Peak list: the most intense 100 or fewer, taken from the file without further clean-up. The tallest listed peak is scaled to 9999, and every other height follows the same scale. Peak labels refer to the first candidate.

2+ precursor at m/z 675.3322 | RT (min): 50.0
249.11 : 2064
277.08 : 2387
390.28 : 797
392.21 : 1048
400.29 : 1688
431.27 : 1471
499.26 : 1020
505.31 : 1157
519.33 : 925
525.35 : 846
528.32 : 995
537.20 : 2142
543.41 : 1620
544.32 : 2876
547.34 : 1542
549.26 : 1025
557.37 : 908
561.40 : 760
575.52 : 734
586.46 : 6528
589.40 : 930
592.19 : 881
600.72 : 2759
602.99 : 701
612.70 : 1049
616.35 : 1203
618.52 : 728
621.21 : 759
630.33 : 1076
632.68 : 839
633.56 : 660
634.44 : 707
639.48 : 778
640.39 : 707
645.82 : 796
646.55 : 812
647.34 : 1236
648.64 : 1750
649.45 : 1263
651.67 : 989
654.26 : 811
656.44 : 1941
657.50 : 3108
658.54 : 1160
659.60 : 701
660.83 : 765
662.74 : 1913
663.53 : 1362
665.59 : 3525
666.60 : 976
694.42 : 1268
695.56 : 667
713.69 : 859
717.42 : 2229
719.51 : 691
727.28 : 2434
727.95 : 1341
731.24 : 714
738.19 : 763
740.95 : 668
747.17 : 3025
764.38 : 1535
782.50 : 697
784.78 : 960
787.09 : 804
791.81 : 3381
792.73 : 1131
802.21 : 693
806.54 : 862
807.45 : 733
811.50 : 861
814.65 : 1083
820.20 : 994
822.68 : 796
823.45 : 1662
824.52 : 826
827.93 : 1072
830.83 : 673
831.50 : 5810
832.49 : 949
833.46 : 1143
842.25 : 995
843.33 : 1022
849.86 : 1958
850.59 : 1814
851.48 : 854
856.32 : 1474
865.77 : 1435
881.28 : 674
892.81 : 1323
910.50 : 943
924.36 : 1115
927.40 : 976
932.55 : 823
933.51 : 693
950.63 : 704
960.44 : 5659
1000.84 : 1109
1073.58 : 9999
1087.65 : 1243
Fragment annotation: 400.29 (y3 +HIM) | 499.26 (y4 +V) | 586.46 (y5 +S) | 717.42 (y6 +M) | 831.50 (y7 +N) | 960.44 (y8 +E) | 1073.58 (y9 +L) | 277.08 (b2 +YL) | 390.28 (b3 +L) | 519.33 (b4 +E) | 764.38 (b6 +NM) | 950.63 (b8 +SV) | 1087.65 (b9 +H) | 616.35 (b5-17) | 833.46 (b7-18) | 932.55 (b8-18) | 832.49 (y7 13C)
Rank 1: YLLENMSVHIM 0.99
Calculated monoisotopic mass: 1348.6519 Da | Bonds covered: 8 of 10 | From protein: Elongation factor P (efp, P49778) | Organism: Bacillus subtilis | Cleavage: one end was not made by the enzyme

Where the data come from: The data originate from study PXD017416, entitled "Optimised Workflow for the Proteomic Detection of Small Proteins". The sample was taken from Bacillus subtilis subsp. subtilis str. 168. Sample details: strain: 168 trp+; material: cells (intracellular proteins); extract: Lys-C digest; method: LTQ Orbitrap Elite, CID. Fragmentation was carried out by CID. Fragment masses are of low resolution, good to about 0.5 m/z.